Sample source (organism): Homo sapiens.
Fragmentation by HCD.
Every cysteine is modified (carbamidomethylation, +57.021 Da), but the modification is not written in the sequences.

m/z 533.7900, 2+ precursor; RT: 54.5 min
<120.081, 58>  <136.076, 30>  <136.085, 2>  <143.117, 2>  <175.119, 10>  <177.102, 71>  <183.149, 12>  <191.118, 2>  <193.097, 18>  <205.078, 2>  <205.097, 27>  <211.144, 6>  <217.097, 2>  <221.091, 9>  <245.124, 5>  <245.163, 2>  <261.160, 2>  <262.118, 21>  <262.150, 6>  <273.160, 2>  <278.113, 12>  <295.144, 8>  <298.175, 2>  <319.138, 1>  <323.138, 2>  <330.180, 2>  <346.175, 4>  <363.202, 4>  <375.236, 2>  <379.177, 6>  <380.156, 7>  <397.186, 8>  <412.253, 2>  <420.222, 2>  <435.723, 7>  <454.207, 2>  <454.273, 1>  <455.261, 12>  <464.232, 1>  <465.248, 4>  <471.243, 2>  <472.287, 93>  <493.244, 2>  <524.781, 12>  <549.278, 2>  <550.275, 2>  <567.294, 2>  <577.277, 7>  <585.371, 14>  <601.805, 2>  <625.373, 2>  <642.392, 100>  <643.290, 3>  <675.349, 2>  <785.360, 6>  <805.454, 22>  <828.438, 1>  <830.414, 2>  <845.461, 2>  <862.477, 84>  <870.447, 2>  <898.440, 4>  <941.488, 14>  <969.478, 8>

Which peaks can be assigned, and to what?
175.119: y1 +R
262.150: y2 +S
375.236: y3 +I
472.287: y4 +P
585.371: y5 +L
642.392: y6 +G
805.454: y7 +Y
862.477: y8 +G
205.097: b2 +GF
262.118: b3 +G
245.124: y2-NH3
454.273: y4-H2O
455.261: y4-NH3
577.277: b6-H2O
177.102: a2
524.781: prec-H2O²⁺
183.149: internal LP-CO
193.097: internal GY-CO
211.144: internal LP
221.091: internal GY
278.113: internal GYG
298.175: internal PIS
120.081: imm(F)
136.076: imm(Y)

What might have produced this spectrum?
* GFGYGLPISR (prob. 99%)

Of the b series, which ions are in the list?
b2 and b3.

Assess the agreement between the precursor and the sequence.
That is an error of +4.4 ppm, since the calculated m/z is 533.7876.

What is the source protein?
[Pyruvate dehydrogenase (acetyl-transferring)] kinase isozyme 1, mitochondrial (PDK1, Q15118), residues 354 to 363; number of other genes with the same peptide: 3.

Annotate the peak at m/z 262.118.
At m/z 262.118 the ion is b3, which denotes the first 3 residues (GFG), charge 1+.